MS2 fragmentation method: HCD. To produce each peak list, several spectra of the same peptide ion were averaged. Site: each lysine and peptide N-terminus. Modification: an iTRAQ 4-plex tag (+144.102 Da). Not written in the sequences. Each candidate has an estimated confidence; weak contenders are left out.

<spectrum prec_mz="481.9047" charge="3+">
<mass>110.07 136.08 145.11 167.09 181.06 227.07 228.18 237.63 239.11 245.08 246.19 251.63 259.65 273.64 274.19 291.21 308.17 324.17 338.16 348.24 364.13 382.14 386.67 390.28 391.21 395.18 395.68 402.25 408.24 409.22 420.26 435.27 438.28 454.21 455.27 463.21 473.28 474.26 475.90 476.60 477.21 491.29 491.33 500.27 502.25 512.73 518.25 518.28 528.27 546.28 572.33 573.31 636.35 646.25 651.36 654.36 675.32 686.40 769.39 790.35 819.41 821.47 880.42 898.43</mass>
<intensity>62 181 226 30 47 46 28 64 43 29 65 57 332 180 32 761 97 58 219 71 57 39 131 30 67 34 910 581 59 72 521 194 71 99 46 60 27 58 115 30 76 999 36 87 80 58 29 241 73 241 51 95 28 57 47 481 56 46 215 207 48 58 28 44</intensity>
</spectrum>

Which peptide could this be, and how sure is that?
YTHEDYAEK (confident)

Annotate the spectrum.
491.29 = y3, 395.68 = b5²⁺, 291.21 = y1, 402.25 = y2-H2O, 420.26 = y2, 654.36 = y4, 518.28 = a3, 546.28 = b3, 145.11 = tag ion, 338.16 = b4²⁺, 769.39 = y5, 790.35 = b5, 136.08 = Imm-Y, 273.64 = b3²⁺, 386.67 = b5-H2O²⁺, 475.90 = precursor-H2O³⁺, 308.17 = b1, 477.21 = b6²⁺, 528.27 = b3-H2O, 409.22 = b2, 391.21 = b2-H2O, 110.07 = Imm-H, 512.73 = b7²⁺, 364.13 = internal-HED-H2O, 675.32 = b4, 227.07 = internal-ED-H2O, 898.43 = y6, 239.11 = internal-TH, 382.14 = internal-HED, 274.19 = y1-NH3, 245.08 = internal-ED, 518.25 = y7²⁺, 880.42 = y6-H2O, 636.35 = y4-H2O, 473.28 = y3-H2O

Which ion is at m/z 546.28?
For m/z 546.28, the assignment is b3: the first 3 residues (YTH), charge 1+.